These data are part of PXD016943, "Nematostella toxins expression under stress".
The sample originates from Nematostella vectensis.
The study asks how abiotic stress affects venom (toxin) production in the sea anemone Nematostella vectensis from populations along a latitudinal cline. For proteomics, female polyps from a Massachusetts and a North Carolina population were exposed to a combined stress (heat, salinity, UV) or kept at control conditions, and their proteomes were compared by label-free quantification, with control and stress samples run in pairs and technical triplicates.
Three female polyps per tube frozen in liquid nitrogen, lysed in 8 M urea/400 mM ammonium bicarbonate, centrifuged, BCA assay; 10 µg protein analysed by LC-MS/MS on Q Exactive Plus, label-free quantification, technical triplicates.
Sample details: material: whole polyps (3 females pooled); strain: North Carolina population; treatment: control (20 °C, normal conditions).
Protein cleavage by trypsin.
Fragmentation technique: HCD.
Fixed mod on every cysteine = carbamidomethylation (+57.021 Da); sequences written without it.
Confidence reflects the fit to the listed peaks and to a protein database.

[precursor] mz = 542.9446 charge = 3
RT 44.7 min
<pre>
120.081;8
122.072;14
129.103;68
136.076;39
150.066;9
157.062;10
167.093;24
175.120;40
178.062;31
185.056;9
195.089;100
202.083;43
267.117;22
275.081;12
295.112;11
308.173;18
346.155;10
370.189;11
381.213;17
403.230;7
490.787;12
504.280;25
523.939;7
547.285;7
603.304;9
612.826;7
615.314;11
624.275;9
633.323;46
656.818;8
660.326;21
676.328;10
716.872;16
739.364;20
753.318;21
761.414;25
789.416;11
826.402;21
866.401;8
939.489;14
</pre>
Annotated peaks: 167.093: a2 | 175.120: y1 | 195.089: b2 | 202.083: int NS | 308.173: b3 | 381.213: y6^2+ | 403.230: y3 | 504.280: y4 | 523.939: y13^3+ | 603.304: y10^2+ | 615.314: y5-H2O | 624.275: b6 | 633.323: y5 | 660.326: y11^2+ | 716.872: y12^2+ | 753.318: b7 | 761.414: y6 | 866.401: b8
Sequence: GHINSDEIKETIDR
P(correct): 0.99
Chemical formula: C67H111N21O26
Calculated monoisotopic mass: 1625.8009 Da
Cleavages seen: 11 of 13
Taxon: Nematostella vectensis
Order not shown by the fragments: S5-D6, I12-D13